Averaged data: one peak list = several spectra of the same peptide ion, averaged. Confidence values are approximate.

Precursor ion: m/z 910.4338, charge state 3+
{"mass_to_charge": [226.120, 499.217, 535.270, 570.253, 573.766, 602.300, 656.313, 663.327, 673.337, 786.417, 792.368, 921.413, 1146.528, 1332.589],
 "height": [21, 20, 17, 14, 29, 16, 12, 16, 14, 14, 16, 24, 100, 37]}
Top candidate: ITNC[Carbamidomethyl]LLAPSANELGEPQEEQSC[Carbamidomethyl]IR 90%
Protein match: Ion-translocating oxidoreductase complex subunit C (rsxC, P77611); Species: Escherichia coli
Peak identities:
226.120 PQ internal
499.217 PSANE internal
535.270 y4
573.766 y9^2+
602.300 b5
663.327 y5
786.417 b7
792.368 y6
921.413 y7
1146.528 y9
1332.589 y11

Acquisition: The biological material was derived from Escherichia coli. Fragmentation by HCD.